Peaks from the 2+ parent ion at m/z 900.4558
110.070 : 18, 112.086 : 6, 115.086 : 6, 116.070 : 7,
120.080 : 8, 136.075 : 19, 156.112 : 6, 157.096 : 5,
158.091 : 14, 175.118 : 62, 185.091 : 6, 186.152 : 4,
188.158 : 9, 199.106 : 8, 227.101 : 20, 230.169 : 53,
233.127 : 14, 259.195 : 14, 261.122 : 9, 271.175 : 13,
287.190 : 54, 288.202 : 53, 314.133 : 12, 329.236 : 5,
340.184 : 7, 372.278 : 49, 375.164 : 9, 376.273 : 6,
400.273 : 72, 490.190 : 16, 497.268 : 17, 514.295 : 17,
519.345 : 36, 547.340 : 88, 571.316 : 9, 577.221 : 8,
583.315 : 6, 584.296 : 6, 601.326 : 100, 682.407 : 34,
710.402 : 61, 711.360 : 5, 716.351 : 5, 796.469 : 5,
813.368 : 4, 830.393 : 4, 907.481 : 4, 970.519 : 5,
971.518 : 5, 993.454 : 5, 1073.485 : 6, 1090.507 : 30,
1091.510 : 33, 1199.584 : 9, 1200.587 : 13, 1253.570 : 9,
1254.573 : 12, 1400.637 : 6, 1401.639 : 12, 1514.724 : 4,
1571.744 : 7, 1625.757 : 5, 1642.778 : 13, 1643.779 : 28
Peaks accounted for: 175.118 y1, 288.202 y2, 514.295 y4, 601.326 y5, 716.351 y6, 830.393 y7, 993.454 y8, 1090.507 y9, 1253.570 y10, 1400.637 y11, 287.190 b1, 400.273 b2, 547.340 b3, 710.402 b4, 970.519 b6, 1199.584 b8, 158.091 y1-NH3, 271.175 y2-NH3, 497.268 y4-NH3, 583.315 y5-H2O, 584.296 y5-NH3, 813.368 y7-NH3, 1073.485 y9-NH3, 259.195 a1, 372.278 a2, 519.345 a3, 682.407 a4, 157.096 int SP-CO, 185.091 int SP, 199.106 int PE-CO, 227.101 int PE, 233.127 int YP-CO, 261.122 int YP, 314.133 int SPE, 340.184 int PEL, 375.164 int PYN, 490.190 int PYND, 577.221 int PYNDS, 112.086 imm(R-NH3), 120.080 imm(F), 136.075 imm(Y), 230.169 whole tag, 971.518 b6 iso1, 1091.510 y9 iso1, 1200.587 b8 iso1, 1254.573 y10 iso1
Sequence: [+229.1629]-GLFYPYNDSPELR [very high]
Modified residues: a TMT 6/10/11-plex tag on the N-terminus | Calculated mass: 1798.9093 Da | Precursor mass error: -6.8 ppm | Intensity explained: 87% | Bond coverage: 11 of 12 | Measured neutral mass: 1798.897 Da

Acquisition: Proteins were proteolysed with trypsin. The experiment used HCD for fragmentation.